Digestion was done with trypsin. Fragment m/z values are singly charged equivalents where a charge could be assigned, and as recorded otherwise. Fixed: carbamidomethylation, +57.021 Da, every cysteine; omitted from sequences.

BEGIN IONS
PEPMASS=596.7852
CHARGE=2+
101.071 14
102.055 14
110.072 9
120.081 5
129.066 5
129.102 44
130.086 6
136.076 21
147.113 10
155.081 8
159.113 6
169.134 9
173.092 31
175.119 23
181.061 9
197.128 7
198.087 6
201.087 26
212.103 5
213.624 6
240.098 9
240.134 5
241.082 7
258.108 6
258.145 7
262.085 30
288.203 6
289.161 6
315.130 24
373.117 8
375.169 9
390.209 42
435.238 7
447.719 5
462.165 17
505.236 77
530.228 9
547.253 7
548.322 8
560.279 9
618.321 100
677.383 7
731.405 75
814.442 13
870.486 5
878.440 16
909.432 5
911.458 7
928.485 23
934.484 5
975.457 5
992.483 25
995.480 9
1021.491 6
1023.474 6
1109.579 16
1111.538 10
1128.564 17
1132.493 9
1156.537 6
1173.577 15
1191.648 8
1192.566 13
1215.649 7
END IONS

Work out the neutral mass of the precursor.
A neutral mass of 1191.556 Da follows from (m/z − 1.00728) × 2.

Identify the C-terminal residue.
It is arginine (R).

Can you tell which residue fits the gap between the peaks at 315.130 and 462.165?
The gap comes to 147.035. The residue that fits is methionine (M) with oxidation, residue mass 147.035.

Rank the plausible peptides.
AENM(+15.99)LLDTNR [0.99]

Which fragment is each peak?
102.055,imm E
173.092,a2
175.119,y1
201.087,b2
262.085,int. NM(+15.99)
289.161,y2
315.130,b3
375.169,int. NM(+15.99)L
390.209,y3
462.165,b4
505.236,y4
618.321,y5
731.405,y6
814.442,y7-CH4SO
878.440,y7
928.485,y8-CH4SO
975.457,y8-NH3
992.483,y8
1192.566,precursor